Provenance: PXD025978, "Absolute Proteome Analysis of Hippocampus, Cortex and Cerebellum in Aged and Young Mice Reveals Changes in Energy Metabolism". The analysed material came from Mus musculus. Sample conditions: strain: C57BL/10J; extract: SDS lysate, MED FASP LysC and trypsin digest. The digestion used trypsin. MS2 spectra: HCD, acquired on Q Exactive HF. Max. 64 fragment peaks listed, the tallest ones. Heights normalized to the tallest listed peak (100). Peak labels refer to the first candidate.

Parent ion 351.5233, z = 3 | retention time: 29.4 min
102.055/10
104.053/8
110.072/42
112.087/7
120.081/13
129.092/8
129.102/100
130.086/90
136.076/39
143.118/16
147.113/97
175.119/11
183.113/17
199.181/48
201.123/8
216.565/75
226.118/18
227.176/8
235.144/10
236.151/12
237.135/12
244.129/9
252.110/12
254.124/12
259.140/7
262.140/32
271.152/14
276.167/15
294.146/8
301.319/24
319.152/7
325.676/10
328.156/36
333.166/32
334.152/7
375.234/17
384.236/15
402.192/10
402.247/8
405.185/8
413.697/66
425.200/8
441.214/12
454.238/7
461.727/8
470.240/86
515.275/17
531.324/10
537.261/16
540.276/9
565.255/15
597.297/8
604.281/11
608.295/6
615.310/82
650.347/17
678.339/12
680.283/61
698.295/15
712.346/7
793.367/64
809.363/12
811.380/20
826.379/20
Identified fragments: 104.053 = Imm-M, 112.087 = Imm-R-NH3, 129.102 = y(1)-H2O, 130.086 = y(1)-NH3, 136.076 = Imm-Y, 147.113 = y(1), 199.181 = a(2), 227.176 = b(2), 244.129 = y(2)-H2O, 262.140 = y(2), 384.236 = internal LNR, 402.192 = internal NRM, 405.185 = y(6)-NH3++, 413.697 = y(6)++, 425.200 = y(3), 461.727 = y(7)-NH3++, 470.240 = y(7)++, 515.275 = internal LNRM, 565.255 = internal NRMY, 712.346 = y(5), 809.363 = y(6)-NH3
Call: LLNRMYDK (confident)
PTMs: none; Calculated monoisotopic mass: 1051.5485 Da; Precursor mass error: -0.4 ppm; Matched intensity: 45%; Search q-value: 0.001; Protein match: Long-chain-fatty-acid--CoA ligase 6 (Acsl6, Q91WC3); Observed mass: 1051.548 Da; Residues whose order the peaks leave open: R4-M5